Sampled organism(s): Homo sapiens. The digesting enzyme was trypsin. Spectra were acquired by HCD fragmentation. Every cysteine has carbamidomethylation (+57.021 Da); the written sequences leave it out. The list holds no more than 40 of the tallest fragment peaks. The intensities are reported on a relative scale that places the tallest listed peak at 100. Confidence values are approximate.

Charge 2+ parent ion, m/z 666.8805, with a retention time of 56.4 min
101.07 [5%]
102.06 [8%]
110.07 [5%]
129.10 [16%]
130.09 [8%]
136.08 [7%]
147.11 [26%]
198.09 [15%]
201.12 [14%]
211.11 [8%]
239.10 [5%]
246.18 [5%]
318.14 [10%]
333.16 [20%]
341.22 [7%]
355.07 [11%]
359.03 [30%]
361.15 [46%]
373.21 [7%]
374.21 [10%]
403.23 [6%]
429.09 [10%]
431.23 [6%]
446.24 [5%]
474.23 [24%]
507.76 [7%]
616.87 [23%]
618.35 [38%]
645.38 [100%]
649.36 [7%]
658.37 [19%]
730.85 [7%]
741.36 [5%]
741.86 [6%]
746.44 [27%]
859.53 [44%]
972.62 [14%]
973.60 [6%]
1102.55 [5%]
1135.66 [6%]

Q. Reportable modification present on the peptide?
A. Yes, it bears carbamylation on the N-terminus.

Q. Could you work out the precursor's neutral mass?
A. 1331.746 Da [(m/z − 1.00728) × 2].

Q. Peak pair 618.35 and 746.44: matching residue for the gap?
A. The two peaks differ by 128.09; this matches lysine (K), residue mass 128.09.

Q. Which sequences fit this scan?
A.
1) [Carbamyl]-GPYILKPTSSVK, confident, 99%

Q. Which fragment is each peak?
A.
129.10: y1-H2O
130.09: y1-NH3
136.08: imm(Y)
147.11: y1
198.09: b2
246.18: y2
333.16: a3
361.15: b3
374.21: int(PYI)
446.24: a4
474.23: b4
616.87: y11 2+
618.35: y6
658.37: p-NH3 2+
746.44: y7
859.53: y8
972.62: y9
1135.66: y10

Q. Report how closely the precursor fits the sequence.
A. The calculated m/z is 666.8797, so the error is +1.2 ppm.

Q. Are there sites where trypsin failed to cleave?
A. Count: 0.

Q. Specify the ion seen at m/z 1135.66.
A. The peak at m/z 1135.66 comes from y10, that is, the last 10 residues (YILKPTSSVK), charge 1+.

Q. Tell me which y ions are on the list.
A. y1, y2, y6, y7, y8, y9, y10 and y11.